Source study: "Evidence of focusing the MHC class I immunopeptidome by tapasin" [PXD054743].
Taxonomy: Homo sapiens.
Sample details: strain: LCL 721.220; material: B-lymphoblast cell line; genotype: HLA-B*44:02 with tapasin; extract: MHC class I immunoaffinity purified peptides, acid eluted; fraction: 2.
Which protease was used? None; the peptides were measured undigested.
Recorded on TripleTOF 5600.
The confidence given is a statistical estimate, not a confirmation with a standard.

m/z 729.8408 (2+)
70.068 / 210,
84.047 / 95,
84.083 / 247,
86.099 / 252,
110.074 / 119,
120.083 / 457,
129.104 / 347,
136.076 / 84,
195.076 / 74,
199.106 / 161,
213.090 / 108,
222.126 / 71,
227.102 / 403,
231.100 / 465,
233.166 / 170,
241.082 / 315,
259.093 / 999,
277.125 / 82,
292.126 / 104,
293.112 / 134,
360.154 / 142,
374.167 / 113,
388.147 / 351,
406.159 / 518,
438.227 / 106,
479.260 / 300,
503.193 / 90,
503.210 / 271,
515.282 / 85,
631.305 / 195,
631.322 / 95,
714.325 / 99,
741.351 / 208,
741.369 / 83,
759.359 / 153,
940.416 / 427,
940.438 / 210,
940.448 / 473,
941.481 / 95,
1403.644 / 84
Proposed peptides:
  EEFIPEFEKQY (90%)
PTMs: none
Molecular formula: C69H95N13O22
Share of listed intensity explained: 57%
Backbone bonds with an ion: 4 of 10
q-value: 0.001
Measured neutral mass: 1457.667 Da
Fragment matches:
70.068 / 210 "Imm-P",
84.047 / 95 "?",
84.083 / 247 "?",
86.099 / 252 "Imm-L/I",
110.074 / 119 "?",
120.083 / 457 "Imm-F",
129.104 / 347 "?",
136.076 / 84 "Imm-Y",
195.076 / 74 "?",
199.106 / 161 "int PE-CO",
213.090 / 108 "?",
222.126 / 71 "?",
227.102 / 403 "int PE",
231.100 / 465 "a2",
233.166 / 170 "?",
241.082 / 315 "b2-H2O",
259.093 / 999 "b2",
277.125 / 82 "?",
292.126 / 104 "?",
293.112 / 134 "y2-NH3",
360.154 / 142 "?",
374.167 / 113 "?",
388.147 / 351 "b3-H2O",
406.159 / 518 "b3",
438.227 / 106 "y3",
479.260 / 300 "?",
503.193 / 90 "?",
503.210 / 271 "int PEFE",
515.282 / 85 "?",
631.305 / 195 "int PEFEK",
631.322 / 95 "?",
714.325 / 99 "?",
741.351 / 208 "?",
741.369 / 83 "?",
759.359 / 153 "?",
940.416 / 427 "?",
940.438 / 210 "y7",
940.448 / 473 "?",
941.481 / 95 "?",
1403.644 / 84 "?"